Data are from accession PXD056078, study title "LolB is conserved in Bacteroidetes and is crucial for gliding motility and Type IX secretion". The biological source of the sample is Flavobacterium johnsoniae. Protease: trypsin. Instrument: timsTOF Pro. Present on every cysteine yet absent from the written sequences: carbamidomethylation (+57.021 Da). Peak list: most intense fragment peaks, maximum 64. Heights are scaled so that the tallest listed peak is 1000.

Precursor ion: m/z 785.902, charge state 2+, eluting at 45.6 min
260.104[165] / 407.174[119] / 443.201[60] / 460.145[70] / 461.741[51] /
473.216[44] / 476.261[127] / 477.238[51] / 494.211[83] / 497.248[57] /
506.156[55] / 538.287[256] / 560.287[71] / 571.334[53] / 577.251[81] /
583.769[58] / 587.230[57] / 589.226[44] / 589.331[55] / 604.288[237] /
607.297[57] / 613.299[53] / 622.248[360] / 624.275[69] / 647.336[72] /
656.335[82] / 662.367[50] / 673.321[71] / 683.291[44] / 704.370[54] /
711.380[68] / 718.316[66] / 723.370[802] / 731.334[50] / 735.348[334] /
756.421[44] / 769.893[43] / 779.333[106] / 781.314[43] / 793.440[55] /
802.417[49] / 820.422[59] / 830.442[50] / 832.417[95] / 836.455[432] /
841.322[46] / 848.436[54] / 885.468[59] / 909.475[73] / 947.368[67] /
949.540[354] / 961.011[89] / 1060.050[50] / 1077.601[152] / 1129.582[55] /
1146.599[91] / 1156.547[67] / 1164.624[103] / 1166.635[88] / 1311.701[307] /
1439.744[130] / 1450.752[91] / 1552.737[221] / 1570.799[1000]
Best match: MQFSQILGQDYIK
Confidence in the match: 99%
PTMs: none; Elemental formula: C71H111N17O21S; Calculated mass: 1569.7861 Da; Explained intensity: 57%; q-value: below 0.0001; Neutral mass: 1569.789 Da
Matched peaks:
260.104[165] "b2" / 407.174[119] "b3" / 443.201[60] "?" / 460.145[70] "?" / 461.741[51] "?" /
473.216[44] "?" / 476.261[127] "?" / 477.238[51] "?" / 494.211[83] "b4" / 497.248[57] "?" /
506.156[55] "?" / 538.287[256] "y4" / 560.287[71] "?" / 571.334[53] "?" / 577.251[81] "?" /
583.769[58] "?" / 587.230[57] "?" / 589.226[44] "?" / 589.331[55] "?" / 604.288[237] "?" /
607.297[57] "?" / 613.299[53] "?" / 622.248[360] "?" / 624.275[69] "?" / 647.336[72] "y11-18^2+" /
656.335[82] "?" / 662.367[50] "?" / 673.321[71] "?" / 683.291[44] "?" / 704.370[54] "?" /
711.380[68] "y12-18^2+" / 718.316[66] "b6-17" / 723.370[802] "y6" / 731.334[50] "?" / 735.348[334] "b6" /
756.421[44] "?" / 769.893[43] "?" / 779.333[106] "?" / 781.314[43] "?" / 793.440[55] "?" /
802.417[49] "?" / 820.422[59] "?" / 830.442[50] "?" / 832.417[95] "?" / 836.455[432] "y7" /
841.322[46] "?" / 848.436[54] "b7" / 885.468[59] "?" / 909.475[73] "?" / 947.368[67] "?" /
949.540[354] "y8" / 961.011[89] "?" / 1060.050[50] "?" / 1077.601[152] "y9" / 1129.582[55] "?" /
1146.599[91] "y10-18" / 1156.547[67] "?" / 1164.624[103] "y10" / 1166.635[88] "?" / 1311.701[307] "y11" /
1439.744[130] "y12" / 1450.752[91] "?" / 1552.737[221] "?" / 1570.799[1000] "parent"